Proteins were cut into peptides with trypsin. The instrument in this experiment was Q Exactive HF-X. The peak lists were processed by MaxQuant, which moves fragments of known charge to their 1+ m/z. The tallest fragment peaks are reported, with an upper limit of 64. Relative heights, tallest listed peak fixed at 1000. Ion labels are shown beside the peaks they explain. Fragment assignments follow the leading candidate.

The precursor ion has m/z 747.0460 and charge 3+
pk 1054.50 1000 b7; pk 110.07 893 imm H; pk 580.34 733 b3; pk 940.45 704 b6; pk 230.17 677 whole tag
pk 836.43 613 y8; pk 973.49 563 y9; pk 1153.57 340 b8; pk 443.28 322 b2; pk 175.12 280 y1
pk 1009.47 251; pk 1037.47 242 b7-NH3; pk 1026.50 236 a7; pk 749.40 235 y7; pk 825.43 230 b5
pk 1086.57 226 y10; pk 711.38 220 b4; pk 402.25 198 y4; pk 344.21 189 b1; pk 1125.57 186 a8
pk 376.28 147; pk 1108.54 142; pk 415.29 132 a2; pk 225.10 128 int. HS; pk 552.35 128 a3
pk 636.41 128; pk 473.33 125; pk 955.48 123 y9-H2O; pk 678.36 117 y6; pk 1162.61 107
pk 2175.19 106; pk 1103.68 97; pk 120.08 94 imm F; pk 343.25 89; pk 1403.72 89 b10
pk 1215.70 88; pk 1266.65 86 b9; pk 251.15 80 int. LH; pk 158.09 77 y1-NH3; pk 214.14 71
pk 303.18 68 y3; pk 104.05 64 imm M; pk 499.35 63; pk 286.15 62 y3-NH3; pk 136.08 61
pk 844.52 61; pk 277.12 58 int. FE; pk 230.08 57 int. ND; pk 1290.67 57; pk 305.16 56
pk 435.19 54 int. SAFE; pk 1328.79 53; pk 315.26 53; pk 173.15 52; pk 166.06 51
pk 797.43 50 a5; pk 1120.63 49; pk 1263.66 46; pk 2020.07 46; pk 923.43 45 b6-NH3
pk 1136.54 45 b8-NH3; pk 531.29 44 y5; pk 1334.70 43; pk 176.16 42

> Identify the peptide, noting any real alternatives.
(tmt)-NVHMNDNVLHSAFEVGAR (prob. 0.99)

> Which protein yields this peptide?
GDP-L-fucose synthase (GFUS, Q13630), residues 90 to 107.

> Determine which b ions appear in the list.
b1, b2, b3, b4, b5, b6, b7, b8, b9 and b10.

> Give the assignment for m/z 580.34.
The m/z 580.34 peak is b3, meaning the first 3 residues (NVH), charge 1+.

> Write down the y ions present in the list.
y1, y3, y4, y5, y6, y7, y8, y9 and y10.